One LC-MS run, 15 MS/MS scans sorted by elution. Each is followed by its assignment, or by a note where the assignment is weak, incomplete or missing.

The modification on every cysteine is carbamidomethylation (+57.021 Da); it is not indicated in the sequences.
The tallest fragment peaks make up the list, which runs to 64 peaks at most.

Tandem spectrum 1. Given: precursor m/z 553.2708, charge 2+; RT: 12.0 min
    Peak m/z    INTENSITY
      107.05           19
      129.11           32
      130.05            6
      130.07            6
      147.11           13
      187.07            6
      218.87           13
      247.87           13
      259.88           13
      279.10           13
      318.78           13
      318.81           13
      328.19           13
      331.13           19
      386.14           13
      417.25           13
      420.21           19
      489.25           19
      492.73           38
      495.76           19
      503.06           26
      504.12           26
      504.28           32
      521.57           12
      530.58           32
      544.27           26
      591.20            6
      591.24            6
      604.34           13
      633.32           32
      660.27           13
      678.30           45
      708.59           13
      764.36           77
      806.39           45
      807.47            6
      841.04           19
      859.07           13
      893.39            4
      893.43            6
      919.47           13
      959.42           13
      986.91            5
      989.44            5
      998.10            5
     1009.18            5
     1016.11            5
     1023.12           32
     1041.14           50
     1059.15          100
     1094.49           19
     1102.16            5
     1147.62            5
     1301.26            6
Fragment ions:
mz,ion
420.21,y4+
678.30,y6+ +EE
806.39,y7+ +K
919.47,y8+ +I
495.76,y9++ +A
187.07,b2+ +DA
959.42,b9+
544.27,precursor-H2O++
ID: DAIKEESEGK, fairly high, 90%
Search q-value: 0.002
Precursor neutral mass: 1104.527 Da

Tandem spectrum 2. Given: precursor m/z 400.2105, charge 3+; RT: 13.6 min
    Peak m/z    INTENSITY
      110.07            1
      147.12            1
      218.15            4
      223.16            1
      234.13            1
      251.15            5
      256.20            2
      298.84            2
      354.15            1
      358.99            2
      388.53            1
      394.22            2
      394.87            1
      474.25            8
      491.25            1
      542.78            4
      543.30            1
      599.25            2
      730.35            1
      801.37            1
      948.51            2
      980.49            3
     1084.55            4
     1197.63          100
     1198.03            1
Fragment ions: none
ID: no reliable match
Precursor neutral mass: 1197.610 Da

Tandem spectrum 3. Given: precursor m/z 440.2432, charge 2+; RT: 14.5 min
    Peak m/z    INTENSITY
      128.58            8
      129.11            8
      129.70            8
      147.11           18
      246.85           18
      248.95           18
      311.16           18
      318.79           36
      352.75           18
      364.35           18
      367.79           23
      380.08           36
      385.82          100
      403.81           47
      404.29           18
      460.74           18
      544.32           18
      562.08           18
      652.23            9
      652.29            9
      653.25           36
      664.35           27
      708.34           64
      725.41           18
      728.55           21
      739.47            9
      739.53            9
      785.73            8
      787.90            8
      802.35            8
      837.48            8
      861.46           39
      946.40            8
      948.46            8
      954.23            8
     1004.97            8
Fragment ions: none
ID: no reliable match
Precursor neutral mass: 878.472 Da

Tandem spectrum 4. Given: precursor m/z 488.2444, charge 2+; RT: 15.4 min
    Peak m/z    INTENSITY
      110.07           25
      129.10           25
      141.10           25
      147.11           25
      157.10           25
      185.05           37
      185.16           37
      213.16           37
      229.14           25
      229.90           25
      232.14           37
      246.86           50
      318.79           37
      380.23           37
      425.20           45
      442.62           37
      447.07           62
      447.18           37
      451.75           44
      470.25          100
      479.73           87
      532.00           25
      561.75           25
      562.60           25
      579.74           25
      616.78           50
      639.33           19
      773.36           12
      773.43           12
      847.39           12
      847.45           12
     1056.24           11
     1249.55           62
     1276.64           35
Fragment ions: none
ID: none found
Precursor neutral mass: 974.474 Da

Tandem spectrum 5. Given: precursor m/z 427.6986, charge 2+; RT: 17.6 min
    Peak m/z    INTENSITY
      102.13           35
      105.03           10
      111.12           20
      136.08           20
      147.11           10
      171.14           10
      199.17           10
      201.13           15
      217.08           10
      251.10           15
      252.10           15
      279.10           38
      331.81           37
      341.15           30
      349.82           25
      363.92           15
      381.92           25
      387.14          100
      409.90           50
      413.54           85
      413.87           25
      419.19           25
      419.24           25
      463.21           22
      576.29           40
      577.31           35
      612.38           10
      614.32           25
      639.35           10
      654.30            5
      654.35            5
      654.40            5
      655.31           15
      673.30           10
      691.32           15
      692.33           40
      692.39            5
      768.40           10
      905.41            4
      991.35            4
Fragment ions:
mz,ion
147.11,y1+ +K
463.21,y5+
576.29,y6+ +L
691.32,y7+ +D
279.10,b2+ +YD
673.30,y7-H2O+
251.10,a2+
419.19,precursor-NH3++
136.08,imm(Y)
ID: YDLDGSGK, medium, 75%
Precursor neutral mass: 853.383 Da

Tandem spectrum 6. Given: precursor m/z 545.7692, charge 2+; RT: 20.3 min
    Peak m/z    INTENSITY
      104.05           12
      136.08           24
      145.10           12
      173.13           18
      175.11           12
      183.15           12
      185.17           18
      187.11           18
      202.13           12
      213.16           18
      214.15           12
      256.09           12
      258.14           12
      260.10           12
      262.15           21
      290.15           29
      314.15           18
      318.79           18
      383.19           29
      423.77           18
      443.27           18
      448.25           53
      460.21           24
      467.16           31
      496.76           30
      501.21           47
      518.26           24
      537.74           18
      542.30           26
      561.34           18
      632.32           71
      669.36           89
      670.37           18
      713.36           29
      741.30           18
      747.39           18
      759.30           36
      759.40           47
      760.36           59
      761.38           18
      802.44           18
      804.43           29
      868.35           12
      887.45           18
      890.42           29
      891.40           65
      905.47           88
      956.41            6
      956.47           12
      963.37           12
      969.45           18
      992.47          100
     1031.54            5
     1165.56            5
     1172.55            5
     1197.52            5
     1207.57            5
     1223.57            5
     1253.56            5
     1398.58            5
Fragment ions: none
ID: not identified
Precursor neutral mass: 1089.524 Da

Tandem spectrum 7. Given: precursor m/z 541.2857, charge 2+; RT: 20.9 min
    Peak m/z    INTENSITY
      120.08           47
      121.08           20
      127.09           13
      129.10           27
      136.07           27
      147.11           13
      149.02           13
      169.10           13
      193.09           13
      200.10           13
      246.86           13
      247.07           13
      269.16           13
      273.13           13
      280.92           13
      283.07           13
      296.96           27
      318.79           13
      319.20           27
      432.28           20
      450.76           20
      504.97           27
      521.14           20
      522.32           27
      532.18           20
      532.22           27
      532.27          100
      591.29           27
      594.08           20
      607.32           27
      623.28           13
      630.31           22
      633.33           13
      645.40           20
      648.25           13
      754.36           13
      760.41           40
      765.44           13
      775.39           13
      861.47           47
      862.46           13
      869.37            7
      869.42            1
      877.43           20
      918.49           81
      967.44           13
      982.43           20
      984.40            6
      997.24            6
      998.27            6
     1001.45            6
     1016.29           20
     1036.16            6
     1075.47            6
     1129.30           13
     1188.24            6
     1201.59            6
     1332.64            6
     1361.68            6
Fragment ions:
mz,ion
147.11,y1+ +K
319.20,y3+ +TA
432.28,y4+ +I
645.40,y6+ +NV
760.41,y7+ +D
861.47,y8+ +T
918.49,y9+ +G
129.10,y1-H2O+
193.09,a2+
532.27,precursor-H2O++
136.07,imm(Y)
ID: YGTDNVITAK, fairly high, 90%
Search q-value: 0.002
Precursor neutral mass: 1080.557 Da

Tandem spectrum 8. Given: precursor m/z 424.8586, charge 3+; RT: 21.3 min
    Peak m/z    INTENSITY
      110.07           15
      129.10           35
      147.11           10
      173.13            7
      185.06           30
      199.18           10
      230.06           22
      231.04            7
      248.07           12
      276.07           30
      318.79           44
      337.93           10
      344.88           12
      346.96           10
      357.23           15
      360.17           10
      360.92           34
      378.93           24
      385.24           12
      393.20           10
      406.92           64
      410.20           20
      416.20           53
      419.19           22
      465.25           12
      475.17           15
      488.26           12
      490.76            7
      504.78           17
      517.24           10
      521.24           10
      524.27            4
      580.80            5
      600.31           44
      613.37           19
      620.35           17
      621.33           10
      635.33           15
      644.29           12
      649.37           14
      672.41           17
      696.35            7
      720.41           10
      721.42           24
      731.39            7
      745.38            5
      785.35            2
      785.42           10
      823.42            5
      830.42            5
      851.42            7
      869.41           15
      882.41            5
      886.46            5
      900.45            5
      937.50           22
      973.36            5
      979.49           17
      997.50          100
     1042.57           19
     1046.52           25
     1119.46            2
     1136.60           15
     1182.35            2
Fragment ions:
mz,ion
147.11,y1+ +K
488.26,y4+ +FGH
635.33,y5+ +F
900.45,y8+ +AGH
997.50,y9+ +P
276.07,b2+ +CD
129.10,y1-H2O+
248.07,a2+
110.07,imm(H)
ID: CDPAGHFFGHK, low, 60%
Precursor neutral mass: 1271.554 Da

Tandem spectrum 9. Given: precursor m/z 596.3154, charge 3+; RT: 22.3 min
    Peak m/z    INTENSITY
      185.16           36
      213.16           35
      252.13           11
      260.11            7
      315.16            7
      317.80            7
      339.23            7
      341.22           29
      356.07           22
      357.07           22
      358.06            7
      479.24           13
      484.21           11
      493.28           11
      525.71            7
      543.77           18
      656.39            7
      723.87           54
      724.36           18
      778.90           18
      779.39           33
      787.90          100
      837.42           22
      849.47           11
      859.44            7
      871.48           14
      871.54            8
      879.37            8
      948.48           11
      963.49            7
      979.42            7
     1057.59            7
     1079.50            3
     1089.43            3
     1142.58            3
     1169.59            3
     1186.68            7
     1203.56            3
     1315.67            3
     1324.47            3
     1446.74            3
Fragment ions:
mz,ion
1057.59,y10+
1315.67,y12+ +EE
1446.74,y13+ +M
723.87,y13++
787.90,y14++ +Q
837.42,y15++ +V
213.16,b2+ +IV
341.22,b3+ +Q
1169.59,y11-NH3+
778.90,y14-H2O++
779.39,y14-NH3++
185.16,a2+
ID: IVQMEESVSQGKPLNK, medium, 80%
Precursor neutral mass: 1785.924 Da

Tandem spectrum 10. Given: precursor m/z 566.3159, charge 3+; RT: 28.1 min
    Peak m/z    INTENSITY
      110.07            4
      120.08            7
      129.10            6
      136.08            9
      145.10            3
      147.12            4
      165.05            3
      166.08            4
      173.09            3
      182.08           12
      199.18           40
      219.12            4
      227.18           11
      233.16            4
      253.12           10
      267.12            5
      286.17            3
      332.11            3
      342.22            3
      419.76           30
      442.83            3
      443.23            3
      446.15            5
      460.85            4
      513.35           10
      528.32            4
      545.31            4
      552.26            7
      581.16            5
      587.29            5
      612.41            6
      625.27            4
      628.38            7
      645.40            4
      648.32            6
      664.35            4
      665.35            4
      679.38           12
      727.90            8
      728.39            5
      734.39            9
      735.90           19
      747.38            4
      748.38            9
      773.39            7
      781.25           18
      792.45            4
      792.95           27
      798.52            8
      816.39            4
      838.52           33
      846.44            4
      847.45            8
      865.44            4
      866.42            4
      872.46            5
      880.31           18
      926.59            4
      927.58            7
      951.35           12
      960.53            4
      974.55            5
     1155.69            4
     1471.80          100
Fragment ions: none
ID: no reliable match
Precursor neutral mass: 1695.926 Da

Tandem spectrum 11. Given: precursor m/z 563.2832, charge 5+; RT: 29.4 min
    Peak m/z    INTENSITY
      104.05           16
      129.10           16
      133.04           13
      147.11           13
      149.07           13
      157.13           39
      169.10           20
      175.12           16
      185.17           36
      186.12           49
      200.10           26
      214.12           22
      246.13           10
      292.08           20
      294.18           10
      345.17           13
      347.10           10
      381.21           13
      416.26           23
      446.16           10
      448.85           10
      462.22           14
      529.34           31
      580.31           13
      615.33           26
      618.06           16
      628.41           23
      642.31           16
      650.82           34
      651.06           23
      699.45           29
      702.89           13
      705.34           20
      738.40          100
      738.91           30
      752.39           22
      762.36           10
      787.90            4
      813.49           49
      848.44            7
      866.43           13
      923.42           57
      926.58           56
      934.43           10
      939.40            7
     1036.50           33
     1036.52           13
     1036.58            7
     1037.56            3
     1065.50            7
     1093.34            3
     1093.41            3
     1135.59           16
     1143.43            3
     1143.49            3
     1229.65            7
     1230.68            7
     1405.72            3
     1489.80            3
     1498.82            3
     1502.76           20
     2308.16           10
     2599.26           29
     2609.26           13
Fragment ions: none
ID: unknown
Precursor neutral mass: 2811.380 Da

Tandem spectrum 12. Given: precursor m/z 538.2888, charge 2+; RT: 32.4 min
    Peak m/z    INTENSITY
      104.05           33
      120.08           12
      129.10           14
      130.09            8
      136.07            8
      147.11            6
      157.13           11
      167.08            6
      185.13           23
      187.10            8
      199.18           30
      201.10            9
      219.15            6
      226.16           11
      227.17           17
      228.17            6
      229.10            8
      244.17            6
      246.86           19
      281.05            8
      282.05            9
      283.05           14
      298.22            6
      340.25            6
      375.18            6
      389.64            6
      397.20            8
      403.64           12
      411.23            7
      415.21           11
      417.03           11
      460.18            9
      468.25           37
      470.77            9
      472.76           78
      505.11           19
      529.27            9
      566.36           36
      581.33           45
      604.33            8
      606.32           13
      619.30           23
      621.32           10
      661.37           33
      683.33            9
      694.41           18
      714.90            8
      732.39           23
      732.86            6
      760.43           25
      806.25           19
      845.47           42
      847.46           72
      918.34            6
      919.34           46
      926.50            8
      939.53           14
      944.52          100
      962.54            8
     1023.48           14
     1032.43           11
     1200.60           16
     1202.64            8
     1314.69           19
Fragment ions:
mz,ion
147.11,y1+ +K
661.37,y6+
760.43,y7+ +V
847.46,y8+ +S
944.52,y9+ +P
472.76,y9++
229.10,b2+ +MP
415.21,b4+ +SV
926.50,y9-H2O+
397.20,b4-H2O+
201.10,a2+
529.27,precursor-H2O++
104.05,imm(M)
ID: MPSVGLGTWK, low, 55%
Precursor neutral mass: 1074.563 Da

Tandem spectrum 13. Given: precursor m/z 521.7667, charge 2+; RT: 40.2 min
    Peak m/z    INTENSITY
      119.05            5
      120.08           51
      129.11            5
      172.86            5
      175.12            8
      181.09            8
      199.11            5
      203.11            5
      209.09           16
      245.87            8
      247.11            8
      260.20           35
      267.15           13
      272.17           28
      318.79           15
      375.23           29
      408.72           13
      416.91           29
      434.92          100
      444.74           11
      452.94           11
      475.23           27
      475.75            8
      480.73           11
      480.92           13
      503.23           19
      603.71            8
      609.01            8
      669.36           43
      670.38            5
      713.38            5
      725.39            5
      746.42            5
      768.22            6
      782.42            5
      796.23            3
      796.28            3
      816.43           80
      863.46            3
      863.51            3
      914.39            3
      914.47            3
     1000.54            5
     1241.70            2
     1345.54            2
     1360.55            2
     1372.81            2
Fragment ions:
mz,ion
260.20,y2+ +LK
375.23,y3+ +D
669.36,y5+ +FF
816.43,y6+ +F
408.72,y6++
209.09,b2-H2O+
503.23,b4-H2O+
199.11,a2+
120.08,imm(F)
ID: EPFFFDLK, low, 60%
Precursor neutral mass: 1041.519 Da

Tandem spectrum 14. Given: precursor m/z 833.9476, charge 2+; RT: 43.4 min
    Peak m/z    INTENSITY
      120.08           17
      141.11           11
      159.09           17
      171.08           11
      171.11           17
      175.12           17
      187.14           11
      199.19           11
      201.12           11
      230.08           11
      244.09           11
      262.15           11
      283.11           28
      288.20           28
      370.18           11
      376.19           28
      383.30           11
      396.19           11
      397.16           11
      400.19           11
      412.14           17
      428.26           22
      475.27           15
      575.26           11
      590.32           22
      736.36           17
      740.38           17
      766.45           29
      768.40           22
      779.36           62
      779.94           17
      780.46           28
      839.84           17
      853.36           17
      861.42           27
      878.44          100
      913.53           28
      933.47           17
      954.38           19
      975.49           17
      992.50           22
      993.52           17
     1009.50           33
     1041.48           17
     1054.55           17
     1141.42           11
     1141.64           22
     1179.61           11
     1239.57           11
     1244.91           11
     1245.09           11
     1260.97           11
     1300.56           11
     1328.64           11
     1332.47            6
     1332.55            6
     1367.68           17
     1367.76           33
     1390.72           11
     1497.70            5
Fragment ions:
mz,ion
175.12,y1+ +R
428.26,y4+ +PVG
766.45,y7+ +PLQ
913.53,y8+ +F
1141.64,y10+ +DI
1367.76,y12+ +PE
768.40,y13-H2O++
736.36,b6-H2O+
120.08,imm(F)
ID: IWPEDIFPLQPVGR, medium, 70%
Precursor neutral mass: 1665.881 Da

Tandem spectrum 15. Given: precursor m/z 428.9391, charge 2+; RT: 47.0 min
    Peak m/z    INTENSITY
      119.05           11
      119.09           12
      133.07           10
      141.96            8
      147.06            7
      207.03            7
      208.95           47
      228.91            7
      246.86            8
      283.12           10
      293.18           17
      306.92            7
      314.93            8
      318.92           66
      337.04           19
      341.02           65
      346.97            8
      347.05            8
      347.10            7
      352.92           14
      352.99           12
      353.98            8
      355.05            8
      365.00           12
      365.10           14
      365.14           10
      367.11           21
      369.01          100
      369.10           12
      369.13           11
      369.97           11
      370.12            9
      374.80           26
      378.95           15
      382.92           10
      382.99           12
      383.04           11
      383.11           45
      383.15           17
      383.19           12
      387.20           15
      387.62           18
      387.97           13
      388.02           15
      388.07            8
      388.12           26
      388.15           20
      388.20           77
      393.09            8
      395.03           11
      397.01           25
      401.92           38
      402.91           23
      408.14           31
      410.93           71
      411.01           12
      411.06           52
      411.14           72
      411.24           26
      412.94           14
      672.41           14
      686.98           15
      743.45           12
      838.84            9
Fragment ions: none
ID: unidentified
Precursor neutral mass: 855.864 Da

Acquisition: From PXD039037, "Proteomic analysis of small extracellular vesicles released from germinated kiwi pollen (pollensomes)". In terms of species, the sample is from Actinidia chinensis. Experimental condition: material: extracellular vesicles from pollen; treatment: germinated pollen; medium: germination medium (10% sucrose, boric acid, calcium nitrate). Digestion was done with trypsin. Source instrument: TripleTOF 6600.